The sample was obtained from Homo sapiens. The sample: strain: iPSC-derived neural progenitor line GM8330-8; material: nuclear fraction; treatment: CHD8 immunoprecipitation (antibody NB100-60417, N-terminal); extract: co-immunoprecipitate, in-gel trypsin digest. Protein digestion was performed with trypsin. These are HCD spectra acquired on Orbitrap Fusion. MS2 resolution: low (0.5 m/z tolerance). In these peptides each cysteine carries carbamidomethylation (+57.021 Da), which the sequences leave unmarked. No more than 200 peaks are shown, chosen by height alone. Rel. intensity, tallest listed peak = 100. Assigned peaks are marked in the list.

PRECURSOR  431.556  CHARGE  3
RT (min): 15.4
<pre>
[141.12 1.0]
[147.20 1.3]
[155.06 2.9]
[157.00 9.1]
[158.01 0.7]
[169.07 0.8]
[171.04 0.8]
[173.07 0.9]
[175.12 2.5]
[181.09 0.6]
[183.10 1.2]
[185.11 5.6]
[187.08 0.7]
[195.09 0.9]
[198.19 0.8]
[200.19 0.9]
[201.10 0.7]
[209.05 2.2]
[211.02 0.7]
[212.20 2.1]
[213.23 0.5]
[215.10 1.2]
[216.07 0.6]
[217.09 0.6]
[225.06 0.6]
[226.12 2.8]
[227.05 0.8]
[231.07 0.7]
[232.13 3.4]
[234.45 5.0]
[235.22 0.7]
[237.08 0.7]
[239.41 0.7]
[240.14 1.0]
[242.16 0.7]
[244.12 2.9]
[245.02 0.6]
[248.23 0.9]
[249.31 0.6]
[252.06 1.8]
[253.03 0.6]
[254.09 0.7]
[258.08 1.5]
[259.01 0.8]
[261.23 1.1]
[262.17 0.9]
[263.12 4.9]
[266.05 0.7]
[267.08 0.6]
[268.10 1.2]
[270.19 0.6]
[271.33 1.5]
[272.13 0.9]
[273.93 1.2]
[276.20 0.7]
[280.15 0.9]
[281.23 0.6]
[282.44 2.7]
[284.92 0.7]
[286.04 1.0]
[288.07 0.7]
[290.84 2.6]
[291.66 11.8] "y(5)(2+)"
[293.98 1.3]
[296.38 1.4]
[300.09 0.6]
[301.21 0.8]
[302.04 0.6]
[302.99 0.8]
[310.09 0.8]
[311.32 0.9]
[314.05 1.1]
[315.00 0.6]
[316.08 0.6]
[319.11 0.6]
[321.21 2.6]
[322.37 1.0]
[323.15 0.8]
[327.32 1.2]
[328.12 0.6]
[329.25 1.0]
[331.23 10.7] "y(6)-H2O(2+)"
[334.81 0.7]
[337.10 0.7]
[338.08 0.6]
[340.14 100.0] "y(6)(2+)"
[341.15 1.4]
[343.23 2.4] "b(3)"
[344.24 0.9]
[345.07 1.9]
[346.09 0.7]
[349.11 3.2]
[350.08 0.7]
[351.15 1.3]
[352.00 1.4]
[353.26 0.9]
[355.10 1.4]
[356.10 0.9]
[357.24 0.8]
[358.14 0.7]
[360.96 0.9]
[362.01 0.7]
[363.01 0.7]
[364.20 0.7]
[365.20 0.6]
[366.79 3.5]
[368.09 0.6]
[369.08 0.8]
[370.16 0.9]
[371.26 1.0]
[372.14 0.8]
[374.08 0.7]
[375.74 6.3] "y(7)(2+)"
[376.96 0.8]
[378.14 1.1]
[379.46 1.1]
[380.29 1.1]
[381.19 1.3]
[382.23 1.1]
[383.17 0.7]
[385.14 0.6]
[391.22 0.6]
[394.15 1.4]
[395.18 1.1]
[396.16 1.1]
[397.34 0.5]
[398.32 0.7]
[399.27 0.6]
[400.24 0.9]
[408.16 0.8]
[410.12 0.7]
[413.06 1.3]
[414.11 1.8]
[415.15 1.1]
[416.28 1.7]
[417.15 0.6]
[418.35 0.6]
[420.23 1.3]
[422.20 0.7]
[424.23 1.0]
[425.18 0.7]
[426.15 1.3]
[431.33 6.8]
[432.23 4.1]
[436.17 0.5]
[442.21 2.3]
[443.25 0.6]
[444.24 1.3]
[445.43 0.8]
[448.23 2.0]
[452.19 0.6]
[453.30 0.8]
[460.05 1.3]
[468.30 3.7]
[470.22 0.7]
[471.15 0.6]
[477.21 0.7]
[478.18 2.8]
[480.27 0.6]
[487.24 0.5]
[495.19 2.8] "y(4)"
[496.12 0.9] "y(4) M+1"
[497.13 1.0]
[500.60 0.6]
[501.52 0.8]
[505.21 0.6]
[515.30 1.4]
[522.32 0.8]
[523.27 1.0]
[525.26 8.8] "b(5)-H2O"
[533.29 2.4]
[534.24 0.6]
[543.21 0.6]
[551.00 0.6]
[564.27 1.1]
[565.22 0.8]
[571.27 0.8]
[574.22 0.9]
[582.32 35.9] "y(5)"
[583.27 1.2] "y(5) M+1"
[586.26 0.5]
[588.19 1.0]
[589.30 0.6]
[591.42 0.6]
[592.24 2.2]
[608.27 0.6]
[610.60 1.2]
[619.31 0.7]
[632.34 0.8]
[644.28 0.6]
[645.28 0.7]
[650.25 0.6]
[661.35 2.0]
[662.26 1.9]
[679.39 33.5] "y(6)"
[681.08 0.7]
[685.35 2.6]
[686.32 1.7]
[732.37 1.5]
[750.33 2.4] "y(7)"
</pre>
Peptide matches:
- VDKTVAPSTCSK, probability 0.90
- QPCVPPPCLPK, probability 0.05